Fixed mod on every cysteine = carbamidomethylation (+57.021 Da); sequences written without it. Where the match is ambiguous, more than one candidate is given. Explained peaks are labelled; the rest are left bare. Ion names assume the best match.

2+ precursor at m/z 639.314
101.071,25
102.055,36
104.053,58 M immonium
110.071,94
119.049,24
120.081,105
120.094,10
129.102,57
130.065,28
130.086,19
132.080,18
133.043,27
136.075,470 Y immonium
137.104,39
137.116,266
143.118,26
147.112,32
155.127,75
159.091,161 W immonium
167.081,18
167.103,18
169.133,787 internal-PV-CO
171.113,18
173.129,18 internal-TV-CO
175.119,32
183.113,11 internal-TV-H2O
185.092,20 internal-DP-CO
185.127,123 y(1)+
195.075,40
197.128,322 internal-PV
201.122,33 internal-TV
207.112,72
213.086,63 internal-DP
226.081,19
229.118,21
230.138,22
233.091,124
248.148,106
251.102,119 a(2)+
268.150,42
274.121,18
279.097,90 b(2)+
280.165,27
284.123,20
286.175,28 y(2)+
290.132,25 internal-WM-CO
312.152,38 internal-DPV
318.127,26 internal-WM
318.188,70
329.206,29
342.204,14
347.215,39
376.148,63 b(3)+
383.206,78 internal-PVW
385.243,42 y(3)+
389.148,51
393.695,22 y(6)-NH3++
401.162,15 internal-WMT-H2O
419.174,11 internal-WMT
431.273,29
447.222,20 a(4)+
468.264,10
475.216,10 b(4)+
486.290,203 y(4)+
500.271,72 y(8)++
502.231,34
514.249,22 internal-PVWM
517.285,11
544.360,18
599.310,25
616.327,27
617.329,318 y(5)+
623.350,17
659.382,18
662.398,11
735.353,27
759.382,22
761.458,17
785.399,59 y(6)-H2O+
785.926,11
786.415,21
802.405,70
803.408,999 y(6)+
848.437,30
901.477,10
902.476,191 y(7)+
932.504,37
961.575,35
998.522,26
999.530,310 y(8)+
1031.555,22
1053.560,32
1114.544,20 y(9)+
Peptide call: YDPVWMTVTR[Label:13C(6)15N(4)]
ID confidence: high, 99%
Cleavages seen: 9 of 9 | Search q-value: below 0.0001 | Protein's organism: Homo sapiens | Neutral mass: 1276.613 Da | Residues whose order the peaks leave open: none

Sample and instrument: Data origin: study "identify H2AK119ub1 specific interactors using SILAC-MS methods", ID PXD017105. Sample: Homo sapiens. Experimental condition: strain: HEK293T; material: nuclear extract pull-down; extract: mononucleosome pull-down, in-gel digest; bait: H2AK119ub1 mononucleosome and unmodified H2A mononucleosome mixed. Peptides were produced with trypsin as the protease. Precursors were fragmented using HCD; instrument: Q Exactive.